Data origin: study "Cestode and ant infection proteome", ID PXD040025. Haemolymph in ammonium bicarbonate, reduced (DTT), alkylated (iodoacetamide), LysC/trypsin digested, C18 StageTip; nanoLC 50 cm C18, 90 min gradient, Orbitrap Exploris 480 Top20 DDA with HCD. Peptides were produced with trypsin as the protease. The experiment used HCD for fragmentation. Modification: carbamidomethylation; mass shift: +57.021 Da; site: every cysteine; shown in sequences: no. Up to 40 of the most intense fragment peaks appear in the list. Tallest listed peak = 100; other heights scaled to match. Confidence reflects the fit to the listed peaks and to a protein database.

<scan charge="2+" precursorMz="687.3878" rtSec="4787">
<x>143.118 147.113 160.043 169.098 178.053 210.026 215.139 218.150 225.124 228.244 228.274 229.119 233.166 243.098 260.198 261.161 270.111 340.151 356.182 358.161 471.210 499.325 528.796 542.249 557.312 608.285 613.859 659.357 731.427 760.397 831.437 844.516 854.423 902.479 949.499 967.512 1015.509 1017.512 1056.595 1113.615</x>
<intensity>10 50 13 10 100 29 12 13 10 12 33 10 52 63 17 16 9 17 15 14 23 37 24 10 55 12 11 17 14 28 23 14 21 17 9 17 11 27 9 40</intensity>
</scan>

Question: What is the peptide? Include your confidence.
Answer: FLGPDLKDEVLK
Certainty: 0.99

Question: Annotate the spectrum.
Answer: y1 at 147.11; y2 at 260.20; y6 at 731.43; y7 at 844.52; y9 at 1056.60; y9++ at 528.80; y10 at 1113.62; y10++ at 557.31; y11++ at 613.86; b2 at 261.16; b9 at 1015.51; a2 at 233.17; int. GPD at 270.11

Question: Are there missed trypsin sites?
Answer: The number of missed sites is 1: after K7.